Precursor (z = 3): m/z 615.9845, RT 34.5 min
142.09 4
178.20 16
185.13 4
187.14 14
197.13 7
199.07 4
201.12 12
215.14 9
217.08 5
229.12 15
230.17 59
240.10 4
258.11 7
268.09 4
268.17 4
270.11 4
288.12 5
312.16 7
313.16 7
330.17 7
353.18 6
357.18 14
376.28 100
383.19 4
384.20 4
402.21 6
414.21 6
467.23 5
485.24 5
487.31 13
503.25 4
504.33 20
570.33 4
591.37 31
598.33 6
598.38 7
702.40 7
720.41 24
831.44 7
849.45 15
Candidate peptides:
1) VEQLGAEGNVEESQK[+229.1629], probability 99%
Mods: a TMT 6/10/11-plex tag on K15
Elemental formula: C74[13C]4H129N20[15N]O30
Calculated monoisotopic mass: 1844.9319 Da
Matched intensity: 71%
Protein match: Putative RNA-binding protein Luc7-like 2 (Luc7l2, Q7TNC4)
Protein positions: 140-154
Organism: Mus musculus
Neutral mass: 1844.932 Da
Annotation:
  376.28 y1+
  230.17 cleaved tag
  591.37 y3+
  720.41 y4+
  504.33 y2+
  849.45 y5+
  229.12 b2+
  357.18 b3+
  487.31 y2-NH3+
  201.12 a2+
  831.44 y5-H2O+
  702.40 y4-H2O+
  258.11 EQ internal
  598.33 b6+
  217.08 ES internal
  240.10 EQ-H2O internal
  199.07 ES-H2O internal

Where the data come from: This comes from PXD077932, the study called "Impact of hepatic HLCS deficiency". Taxonomy: Mus musculus. Sample conditions: run type: fraction series; material: liver; genotype: Hlcs floxed; time: 24 h fasted; tmt mix: eGFP-injected control and iCre-injected Hlcs liver knockout; fraction: 18. Protein digestion was performed with trypsin. Fragment spectra were generated by HCD and measured on Orbitrap Fusion Lumos.